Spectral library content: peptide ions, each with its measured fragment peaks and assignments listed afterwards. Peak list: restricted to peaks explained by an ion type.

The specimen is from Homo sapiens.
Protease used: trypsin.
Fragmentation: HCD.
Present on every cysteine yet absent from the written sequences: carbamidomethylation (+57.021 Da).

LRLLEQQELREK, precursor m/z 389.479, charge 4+
147.11 24 y1
253.17 60 b2-NH3
270.19 72 b2
273.17 11 y4++
337.70 12 y5++
355.28 44 a3
383.28 92 b3
392.72 21 y6-H2O++
393.21 44 y6-NH3++
415.23 10 y3-NH3
432.26 27 y3
456.75 37 y7-H2O++
457.24 100 y7-NH3++
465.75 10 y7++
468.36 29 a4
496.36 75 b4
512.32 10 internal RLLE
521.27 41 y8-H2O++
530.28 14 y8++
530.78 17 y8++ isotope
545.34 34 y4
625.40 30 b5
674.38 36 y5
785.41 12 y6-NH3
802.44 23 y6
Chance of being right: 0.99